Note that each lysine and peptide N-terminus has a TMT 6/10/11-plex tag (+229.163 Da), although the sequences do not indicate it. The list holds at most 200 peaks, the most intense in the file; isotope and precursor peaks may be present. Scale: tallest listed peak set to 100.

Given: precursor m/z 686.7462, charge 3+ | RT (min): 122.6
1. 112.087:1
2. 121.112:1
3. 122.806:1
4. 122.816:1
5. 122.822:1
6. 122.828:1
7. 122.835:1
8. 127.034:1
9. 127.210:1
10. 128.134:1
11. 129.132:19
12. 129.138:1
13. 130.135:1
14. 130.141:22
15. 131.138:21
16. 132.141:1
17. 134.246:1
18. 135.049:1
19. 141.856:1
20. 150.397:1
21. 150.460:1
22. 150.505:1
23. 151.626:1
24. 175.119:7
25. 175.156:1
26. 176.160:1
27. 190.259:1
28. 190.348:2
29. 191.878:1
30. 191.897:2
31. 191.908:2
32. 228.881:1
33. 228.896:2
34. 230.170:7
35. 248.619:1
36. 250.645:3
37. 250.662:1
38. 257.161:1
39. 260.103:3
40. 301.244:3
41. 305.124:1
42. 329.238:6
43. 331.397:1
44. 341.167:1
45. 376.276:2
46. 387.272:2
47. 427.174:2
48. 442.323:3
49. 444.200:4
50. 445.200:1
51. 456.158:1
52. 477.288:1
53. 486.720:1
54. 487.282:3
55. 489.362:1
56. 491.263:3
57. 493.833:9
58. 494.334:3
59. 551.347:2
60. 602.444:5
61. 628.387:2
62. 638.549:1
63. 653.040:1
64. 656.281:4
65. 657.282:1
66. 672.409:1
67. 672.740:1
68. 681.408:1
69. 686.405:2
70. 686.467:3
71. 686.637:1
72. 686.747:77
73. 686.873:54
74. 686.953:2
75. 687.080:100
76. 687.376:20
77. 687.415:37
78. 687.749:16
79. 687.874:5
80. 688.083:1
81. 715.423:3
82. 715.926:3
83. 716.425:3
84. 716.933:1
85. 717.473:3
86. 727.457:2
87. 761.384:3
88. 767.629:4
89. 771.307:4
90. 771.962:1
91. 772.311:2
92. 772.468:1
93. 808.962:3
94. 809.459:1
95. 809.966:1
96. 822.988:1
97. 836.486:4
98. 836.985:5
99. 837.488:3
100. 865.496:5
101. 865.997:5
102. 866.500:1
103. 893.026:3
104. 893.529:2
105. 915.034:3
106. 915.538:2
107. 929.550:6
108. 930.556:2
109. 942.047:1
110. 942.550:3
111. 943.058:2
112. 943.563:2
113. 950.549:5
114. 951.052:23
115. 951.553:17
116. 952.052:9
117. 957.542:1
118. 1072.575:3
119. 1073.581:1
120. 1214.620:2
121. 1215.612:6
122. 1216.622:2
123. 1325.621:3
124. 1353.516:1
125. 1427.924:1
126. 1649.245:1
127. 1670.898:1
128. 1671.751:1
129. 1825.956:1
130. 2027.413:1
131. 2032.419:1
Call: VIGEVTEDKLEIVR
Probability: 99%
Next best: none found
Mods: only the fixed ones
Calculated mass: 2057.2138 Da
Bonds covered: 11 of 13
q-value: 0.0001
Taxon: Lacticaseibacillus rhamnosus
Stretches of unproven order: G3-E4, T6-E7
Ions assigned: 175.119 [y1], 387.272 [y3], 493.833 [y6 2+], 551.347 [y7 2+], 808.962 [y12 2+], 865.496 [y13 2+], 329.238 [b1], 442.323 [b2], 628.387 [b4], 727.457 [b5], 957.542 [b7], 1072.575 [b8], 715.423 [b9 2+], 771.962 [b10 2+], 836.486 [b11 2+], 893.026 [b12 2+], 942.550 [b13 2+], 257.161 [y2-NH3], 301.244 [a1], 929.550 [a7], 686.747 [parent 3+], 112.087 [immonium R-NH3], 230.170 [whole tag], 128.134 [tag reporter], 129.132 [tag reporter], 129.138 [tag reporter], 130.135 [tag reporter], 130.141 [tag reporter], 131.138 [tag reporter], 132.141 [tag reporter M+1], 494.334 [y6 2+ M+1], 687.080 [parent 3+ M+1], 687.415 [parent 3+ M+2], 687.749 [parent 3+ M+3], 715.926 [b9 2+ M+1], 716.425 [b9 2+ M+2], 716.933 [b9 2+ M+3], 772.468 [b10 2+ M+1], 809.459 [y12 2+ M+1], 809.966 [y12 2+ M+2], 836.985 [b11 2+ M+1], 837.488 [b11 2+ M+2], 865.997 [y13 2+ M+1], 866.500 [y13 2+ M+2], 893.529 [b12 2+ M+1], 930.556 [a7 M+1], 943.058 [b13 2+ M+1], 943.563 [b13 2+ M+2], 1073.581 [b8 M+1]

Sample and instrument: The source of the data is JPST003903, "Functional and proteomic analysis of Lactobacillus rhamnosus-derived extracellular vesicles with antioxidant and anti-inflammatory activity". The sample was taken from Lacticaseibacillus rhamnosus. The study compares the proteomes of naturally secreted extracellular vesicles (EVs) and artificially generated cell-derived vesicles (CDVs) from a water kefir isolate of Lactobacillus rhamnosus. The vesicle types were also compared in antioxidant and anti-inflammatory cell assays. Six samples were TMT 6-plex labelled and pooled into one LC-MS/MS run. Sample details: strain: BS-Pro-8 (KCTC 15876BP); material: bacterial vesicles (extracellular vesicles and cell-derived vesicles, pooled); method: TMT 6-plex, nano-LC C18, Orbitrap Exploris 480; tmt channels: extracellular vesicles and cell-derived vesicles. The peptides come from proteins digested with trypsin. How were the ions fragmented? By HCD.